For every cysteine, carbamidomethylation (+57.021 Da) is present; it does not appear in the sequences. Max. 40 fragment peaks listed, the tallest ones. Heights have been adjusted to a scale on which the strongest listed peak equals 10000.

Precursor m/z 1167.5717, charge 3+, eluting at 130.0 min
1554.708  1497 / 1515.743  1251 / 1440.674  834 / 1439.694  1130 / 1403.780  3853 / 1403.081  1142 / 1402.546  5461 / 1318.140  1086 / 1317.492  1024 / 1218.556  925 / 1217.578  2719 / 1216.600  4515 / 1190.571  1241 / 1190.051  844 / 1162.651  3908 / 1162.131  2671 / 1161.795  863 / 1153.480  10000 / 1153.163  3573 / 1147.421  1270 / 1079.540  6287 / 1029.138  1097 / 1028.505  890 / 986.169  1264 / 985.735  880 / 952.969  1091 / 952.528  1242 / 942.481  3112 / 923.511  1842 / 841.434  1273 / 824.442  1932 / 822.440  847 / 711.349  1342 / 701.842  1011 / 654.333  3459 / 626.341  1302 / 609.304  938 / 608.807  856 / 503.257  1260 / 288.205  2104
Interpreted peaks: none
Best candidate: not identified
Observed mass: 3499.693 Da

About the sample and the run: This sample is of Homo sapiens origin. Recorded for this sample: strain: HK-2; material: cells. Protease used: trypsin. Acquisition: HCD on Q Exactive.